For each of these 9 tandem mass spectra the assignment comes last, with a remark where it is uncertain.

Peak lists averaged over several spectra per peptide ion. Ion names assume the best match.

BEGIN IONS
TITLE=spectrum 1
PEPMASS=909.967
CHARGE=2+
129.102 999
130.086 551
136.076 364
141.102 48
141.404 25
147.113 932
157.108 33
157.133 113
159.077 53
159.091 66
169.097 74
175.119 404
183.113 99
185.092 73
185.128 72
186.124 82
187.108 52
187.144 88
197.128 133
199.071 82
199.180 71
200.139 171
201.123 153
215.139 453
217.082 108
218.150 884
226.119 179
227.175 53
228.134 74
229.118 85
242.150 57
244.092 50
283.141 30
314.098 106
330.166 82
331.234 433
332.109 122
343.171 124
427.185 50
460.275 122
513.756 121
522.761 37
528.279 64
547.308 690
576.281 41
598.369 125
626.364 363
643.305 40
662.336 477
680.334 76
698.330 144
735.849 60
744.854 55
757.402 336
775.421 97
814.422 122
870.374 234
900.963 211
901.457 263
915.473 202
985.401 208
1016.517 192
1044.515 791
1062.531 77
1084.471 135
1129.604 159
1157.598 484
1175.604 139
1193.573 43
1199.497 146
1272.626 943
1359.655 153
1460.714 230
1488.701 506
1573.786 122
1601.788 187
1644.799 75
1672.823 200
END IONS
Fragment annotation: 147.113 = y1, 218.150 = y2, 331.234 = y3, 460.275 = y4, 547.308 = y5, 662.336 = y6, 775.421 = y7, 1062.531 = y10, 1193.573 = y11, 343.171 = b3, 626.364 = b6, 757.402 = b7, 814.422 = b8, 915.473 = b9, 1044.515 = b10, 522.761 = b10++, 1157.598 = b11, 1272.626 = b12, 1359.655 = b13, 680.334 = b13++, 1488.701 = b14, 744.854 = b14++, 1601.788 = b15, 1672.823 = b16, 129.102 = y1-H2O, 130.086 = y1-NH3, 200.139 = y2-H2O, 201.123 = y2-NH3, 513.756 = b10-H2O++, 735.849 = b14-H2O++, 598.369 = a6, 1016.517 = a10, 1129.604 = a11, 1460.714 = a14, 1573.786 = a15, 900.963 = prec-H2O++, 901.457 = prec-NH3++, 157.133 = int(LA-CO), 159.077 = int(GT), 185.128 = int(LA), 199.071 = int(SE-H2O), 217.082 = int(SE), 229.118 = int(LN[Deamidated]), 314.098 = int(N[Deamidated]SE-H2O), 330.166 = int(SEL), 332.109 = int(N[Deamidated]SE)
Ranking:
1. RGELGIMGTELN[Deamidated]SELAK | firm
Molecular formula: C76H131N21O28S
Residues whose order the peaks leave open: R1-E3, L4-I6

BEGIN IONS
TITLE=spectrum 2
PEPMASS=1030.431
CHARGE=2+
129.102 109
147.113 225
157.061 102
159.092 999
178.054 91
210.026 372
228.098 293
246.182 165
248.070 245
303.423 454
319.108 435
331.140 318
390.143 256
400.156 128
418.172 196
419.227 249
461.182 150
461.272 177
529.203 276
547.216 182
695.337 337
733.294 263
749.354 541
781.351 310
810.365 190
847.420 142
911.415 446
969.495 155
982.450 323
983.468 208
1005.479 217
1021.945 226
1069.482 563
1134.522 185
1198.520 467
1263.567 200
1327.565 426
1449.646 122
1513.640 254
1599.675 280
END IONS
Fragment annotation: 147.113 = y1, 246.182 = y2, 461.272 = y4, 695.337 = y6, 810.365 = y7, 911.415 = y8, 982.450 = y9, 1069.482 = y10, 1198.520 = y11, 1327.565 = y12, 1513.640 = y13, 331.140 = b3, 418.172 = b4, 547.216 = b5, 733.294 = b6, 129.102 = y1-H2O, 847.420 = y8-CH4SO, 1005.479 = y10-CH4SO, 1134.522 = y11-CH4SO, 1263.567 = y12-CH4SO, 1449.646 = y13-CH4SO, 529.203 = b5-H2O, 159.092 = Imm-W, 983.468 = y9 isotope
Ranking:
1. SGWSEWEESATDSM[Oxidation]SQVK | firm
Molecular formula: C86H126N22O35S
Residues whose order the peaks leave open: S1-W3, S13-M14, S15-Q16

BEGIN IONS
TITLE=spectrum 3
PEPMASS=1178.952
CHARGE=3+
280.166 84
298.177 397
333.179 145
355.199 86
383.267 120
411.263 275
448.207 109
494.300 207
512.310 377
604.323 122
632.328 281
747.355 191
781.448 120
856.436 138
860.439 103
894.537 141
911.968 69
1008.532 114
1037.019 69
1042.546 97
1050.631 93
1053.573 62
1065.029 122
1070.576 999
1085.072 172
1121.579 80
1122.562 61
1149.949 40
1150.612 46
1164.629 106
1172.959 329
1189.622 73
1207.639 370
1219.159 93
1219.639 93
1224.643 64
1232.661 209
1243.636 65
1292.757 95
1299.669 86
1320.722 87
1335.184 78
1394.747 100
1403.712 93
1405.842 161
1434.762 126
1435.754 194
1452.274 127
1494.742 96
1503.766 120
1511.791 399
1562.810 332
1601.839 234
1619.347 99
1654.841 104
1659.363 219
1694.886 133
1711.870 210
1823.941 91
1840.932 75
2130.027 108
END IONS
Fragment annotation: 333.179 = y3, 448.207 = y4, 632.328 = y6, 747.355 = y7, 860.439 = y8, 1070.576 = y10, 1207.639 = y11, 604.323 = y11++, 1320.722 = y12, 1435.754 = y13, 1840.932 = y17, 1037.019 = y19++, 2130.027 = y20, 1299.669 = y24++, 1335.184 = y25++, 1562.810 = y29++, 1619.347 = y30++, 1149.949 = y32+++, 298.177 = b3, 411.263 = b4, 512.310 = b5, 1050.631 = b10, 1292.757 = b12, 1405.842 = b13, 1164.629 = b22++, 1394.747 = b26++, 1452.274 = b27++, 1601.839 = b30++, 1659.363 = b31++, 1189.622 = y11-H2O, 911.968 = y17-H2O++, 1503.766 = y28-NH3++, 280.166 = b3-H2O, 494.300 = b5-H2O, 1224.643 = b23-NH3++, 383.267 = a4, 1172.959 = prec-H2O+++, 355.199 = int(PEK)
Ranking:
1. SPLLTPEKAIELLGTMQGGYN[Deamidated]IHPLIDALDDAK | tentative
2. SPLLTPEKAIELLGTMQ[Deamidated]GGYNIHPLIDALDDAK | tentative
The fragments leave the site open.

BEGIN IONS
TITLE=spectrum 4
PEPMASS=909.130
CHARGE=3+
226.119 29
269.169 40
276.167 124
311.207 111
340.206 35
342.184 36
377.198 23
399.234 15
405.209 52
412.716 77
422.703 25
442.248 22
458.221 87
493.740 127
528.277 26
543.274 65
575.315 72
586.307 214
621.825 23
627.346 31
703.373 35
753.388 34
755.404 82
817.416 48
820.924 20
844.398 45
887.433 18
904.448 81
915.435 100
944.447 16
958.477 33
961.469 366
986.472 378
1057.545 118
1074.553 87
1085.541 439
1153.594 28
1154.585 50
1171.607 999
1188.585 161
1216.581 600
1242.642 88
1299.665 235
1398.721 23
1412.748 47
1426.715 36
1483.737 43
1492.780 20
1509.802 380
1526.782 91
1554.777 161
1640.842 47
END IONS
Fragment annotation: 276.167 = y2, 405.209 = y3, 575.315 = y5, 703.373 = y6, 817.416 = y7, 904.448 = y8, 961.469 = y9, 1074.553 = y10, 1171.607 = y11, 586.307 = y11++, 1242.642 = y12, 621.825 = y12++, 1299.665 = y13, 1412.748 = y14, 1509.802 = y15, 755.404 = y15++, 1640.842 = y16, 820.924 = y16++, 399.234 = b3, 528.277 = b4, 627.346 = b5, 844.398 = b7, 422.703 = b7++, 915.435 = b8, 458.221 = b8++, 986.472 = b9, 493.740 = b9++, 1085.541 = b10, 543.274 = b10++, 1216.581 = b11, 1426.715 = b13, 1483.737 = b14, 1554.777 = b15, 944.447 = y9-NH3, 1153.594 = y11-H2O, 1154.585 = y11-NH3, 1492.780 = y15-NH3, 887.433 = a8, 958.477 = a9, 1057.545 = a10, 1188.585 = a11, 1398.721 = a13, 1526.782 = a15, 226.119 = int(GAP), 342.184 = int(MPL)
Ranking:
1. RLEEVGC[Carbamidomethyl]AAVMPLGAPIGSNQGLETR | firm
Molecular formula: C114H193N35O38S2
Residues whose order the peaks leave open: R1-E3, G6-C7, G22-L23, T25-R26

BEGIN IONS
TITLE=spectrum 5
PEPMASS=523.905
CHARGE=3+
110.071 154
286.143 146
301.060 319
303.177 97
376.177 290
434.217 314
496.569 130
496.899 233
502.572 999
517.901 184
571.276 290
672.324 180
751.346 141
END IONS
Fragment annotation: 303.177 = y2, 434.217 = y3, 571.276 = y4, 286.143 = y4++, 672.324 = y5, 751.346 = b6, 376.177 = b6++, 502.572 = prec-CH4SO+++, 517.901 = prec-H2O+++, 110.071 = Imm-H
Ranking:
1. RHAQEEM[Oxidation]THMQR | good
Molecular formula: C61H100N24O21S2
Residues whose order the peaks leave open: R1-E6, Q11-R12

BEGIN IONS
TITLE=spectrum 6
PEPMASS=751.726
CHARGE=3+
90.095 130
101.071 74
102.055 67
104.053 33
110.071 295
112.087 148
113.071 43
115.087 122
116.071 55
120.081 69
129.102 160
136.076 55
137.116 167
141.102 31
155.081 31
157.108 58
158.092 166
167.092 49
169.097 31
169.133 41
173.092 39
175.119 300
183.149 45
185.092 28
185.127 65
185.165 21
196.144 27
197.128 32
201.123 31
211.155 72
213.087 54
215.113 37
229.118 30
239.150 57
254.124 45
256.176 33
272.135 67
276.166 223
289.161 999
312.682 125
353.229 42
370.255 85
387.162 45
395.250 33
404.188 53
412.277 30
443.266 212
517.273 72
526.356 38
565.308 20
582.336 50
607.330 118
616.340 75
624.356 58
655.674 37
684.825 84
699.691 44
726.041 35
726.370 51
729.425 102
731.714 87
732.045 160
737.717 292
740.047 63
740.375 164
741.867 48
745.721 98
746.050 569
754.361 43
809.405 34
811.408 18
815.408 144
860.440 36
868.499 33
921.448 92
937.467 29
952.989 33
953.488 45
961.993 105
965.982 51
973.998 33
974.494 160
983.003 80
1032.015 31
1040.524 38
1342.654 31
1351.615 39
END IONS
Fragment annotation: 175.119 = y1, 289.161 = y3, 404.188 = y4, 517.273 = y5, 616.340 = y6, 729.425 = y7, 443.266 = y8++, 815.408 = y15++, 921.448 = y17++, 699.691 = y19+++, 256.176 = b2, 412.277 = b3, 624.356 = b5, 312.682 = b5++, 684.825 = b12++, 983.003 = b17++, 157.108 = y1-H2O, 158.092 = y1-NH3, 215.113 = y2-NH3, 272.135 = y3-NH3, 387.162 = y4-NH3, 868.499 = y8-NH3, 1040.524 = y19-NH3++, 239.150 = b2-NH3, 120.081 = b2-NH3++, 395.250 = b3-NH3, 607.330 = b5-NH3, 809.405 = b7-NH3, 937.467 = b8-NH3, 1351.615 = b12-NH3, 754.361 = b13-NH3++, 860.440 = b15-NH3++, 973.998 = b17-H2O++, 974.494 = b17-NH3++, 745.721 = prec-H2O+++, 746.050 = prec-NH3+++, 185.092 = int(PD-CO), 201.123 = int(ID-CO), 213.087 = int(PD), 229.118 = int(ID), 353.229 = int(VRP), 101.071 = Imm-Q, 104.053 = Imm-M, 112.087 = Imm-R-NH3
Ranking:
1. RVRPDMAQNNADRLVIDGGR | firm
Molecular formula: C91H157N35O30S
Residues whose order the peaks leave open: P4-D5, M6-D12

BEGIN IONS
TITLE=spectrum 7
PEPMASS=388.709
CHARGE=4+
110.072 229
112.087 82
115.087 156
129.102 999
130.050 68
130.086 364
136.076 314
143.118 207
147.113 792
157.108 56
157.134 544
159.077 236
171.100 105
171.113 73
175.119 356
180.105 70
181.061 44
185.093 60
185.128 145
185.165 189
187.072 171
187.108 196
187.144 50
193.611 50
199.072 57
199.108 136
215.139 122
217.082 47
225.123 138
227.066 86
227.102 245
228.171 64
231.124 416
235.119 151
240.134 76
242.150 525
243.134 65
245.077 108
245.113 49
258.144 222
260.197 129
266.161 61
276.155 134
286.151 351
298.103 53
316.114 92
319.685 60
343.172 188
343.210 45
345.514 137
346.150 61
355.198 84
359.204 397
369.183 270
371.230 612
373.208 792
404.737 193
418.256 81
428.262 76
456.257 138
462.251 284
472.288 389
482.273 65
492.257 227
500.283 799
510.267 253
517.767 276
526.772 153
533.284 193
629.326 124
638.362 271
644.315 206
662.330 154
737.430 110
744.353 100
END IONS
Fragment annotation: 147.113 = y1, 276.155 = y2, 373.208 = y3, 187.108 = y3++, 510.267 = y4, 638.362 = y5, 319.685 = y5++, 737.430 = y6, 404.737 = y7++, 462.251 = y8++, 526.772 = y9++, 286.151 = b2, 500.283 = b4, 629.326 = b5, 744.353 = b6, 129.102 = y1-H2O, 130.086 = y1-NH3, 258.144 = y2-H2O, 355.198 = y3-H2O, 492.257 = y4-H2O, 517.767 = y9-H2O++, 482.273 = b4-H2O, 359.204 = a3, 472.288 = a4, 143.118 = int(AV-CO), 159.077 = int(DA-CO), 171.113 = int(AV), 187.072 = int(DA), 187.144 = int(TL-CO), 199.108 = int(PE-CO), 215.139 = int(TL), 217.082 = int(ED-CO), 225.123 = int(LE-H2O), 227.066 = int(ED-H2O), 227.102 = int(PE), 228.171 = int(VK), 235.119 = int(HP), 243.134 = int(LE), 245.077 = int(ED), 266.161 = int(KH), 298.103 = int(EDA-H2O), 316.114 = int(EDA), 110.072 = Imm-H, 112.087 = Imm-R-NH3
Ranking:
1. RETLEDAVKHPEK | firm
Molecular formula: C66H110N20O23
Residues whose order the peaks leave open: R1-E2, T3-L4

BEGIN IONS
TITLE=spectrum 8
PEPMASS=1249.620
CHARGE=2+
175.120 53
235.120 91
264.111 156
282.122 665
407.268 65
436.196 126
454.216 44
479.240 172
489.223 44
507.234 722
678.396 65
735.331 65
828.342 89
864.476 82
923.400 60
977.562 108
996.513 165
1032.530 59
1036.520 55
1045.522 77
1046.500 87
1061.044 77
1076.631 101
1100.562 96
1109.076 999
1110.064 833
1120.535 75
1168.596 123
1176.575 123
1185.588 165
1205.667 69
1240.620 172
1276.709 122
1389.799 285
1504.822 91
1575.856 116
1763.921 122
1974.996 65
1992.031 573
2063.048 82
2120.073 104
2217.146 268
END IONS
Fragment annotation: 407.268 = y3, 678.396 = y5, 864.476 = y6, 977.562 = y7, 1076.631 = y8, 1205.667 = y9, 1276.709 = y10, 1389.799 = y11, 1504.822 = y12, 1575.856 = y13, 1763.921 = y15, 1992.031 = y17, 996.513 = y17++, 2063.048 = y18, 2120.073 = y19, 2217.146 = y20, 1109.076 = y20++, 282.122 = b3, 436.196 = b5, 507.234 = b6, 735.331 = b8, 923.400 = b10, 1046.500 = b20++, 1176.575 = b22++, 1974.996 = y17-NH3, 1100.562 = y20-NH3++, 1168.596 = y21-H2O++, 264.111 = b3-H2O, 489.223 = b6-H2O, 479.240 = a6, 1240.620 = prec-H2O++, 235.120 = int(HP), 454.216 = int(PGAPM)
Ranking:
1. SGHPGAPMGMADIAEVLWRDFLK | firm
Molecular formula: C112H172N30O31S2
Residues whose order the peaks leave open: S1-H3, P7-M8, G9-M10, R19-D20, F21-L22

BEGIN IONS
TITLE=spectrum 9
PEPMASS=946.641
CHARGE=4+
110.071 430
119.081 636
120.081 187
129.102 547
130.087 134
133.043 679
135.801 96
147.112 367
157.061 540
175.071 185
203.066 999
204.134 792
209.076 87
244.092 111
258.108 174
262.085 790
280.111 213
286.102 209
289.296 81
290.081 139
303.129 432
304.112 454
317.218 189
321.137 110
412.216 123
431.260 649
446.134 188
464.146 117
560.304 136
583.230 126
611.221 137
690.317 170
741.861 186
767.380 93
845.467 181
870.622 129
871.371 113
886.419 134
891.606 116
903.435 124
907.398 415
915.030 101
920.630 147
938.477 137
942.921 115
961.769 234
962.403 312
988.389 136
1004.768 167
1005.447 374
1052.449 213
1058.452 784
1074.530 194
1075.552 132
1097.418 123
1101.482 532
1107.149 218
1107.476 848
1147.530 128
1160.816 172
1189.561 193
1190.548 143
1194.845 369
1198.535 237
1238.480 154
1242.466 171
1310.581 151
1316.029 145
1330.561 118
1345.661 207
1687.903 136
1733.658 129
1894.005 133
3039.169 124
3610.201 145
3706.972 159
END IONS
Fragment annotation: 147.112 = y1, 204.134 = y2, 317.218 = y3, 431.260 = y4, 560.304 = y5, 845.467 = y8, 1190.548 = y11, 1101.482 = y20++, 1198.535 = y22++, 1310.581 = y24++, 1058.452 = y28+++, 1107.476 = y29+++, 1160.816 = y30+++, 203.066 = b2, 304.112 = b3, 464.146 = b4, 611.221 = b5, 129.102 = y1-H2O, 130.087 = y1-NH3, 286.102 = b3-H2O, 446.134 = b4-H2O, 175.071 = a2, 244.092 = int(EN), 262.085 = int(TC[Carbamidomethyl]), 290.081 = int(C[Carbamidomethyl]E), 110.071 = Imm-H, 120.081 = Imm-F, 133.043 = Imm-C(cam)
Ranking:
1. SDTC[Carbamidomethyl]FC[Carbamidomethyl]EYTSHGHC[Carbamidomethyl]GVLC[Carbamidomethyl]EHGVDN[Deamidated]DATLENLGK | good
Molecular formula: C154H231N45O59S4
Residues whose order the peaks leave open: S1-D2, C6-T9, S10-H11, G12-H13, C14-V22, D23-D25, A26-L28

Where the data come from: The sample was prepared from Escherichia coli. Fragmented by HCD.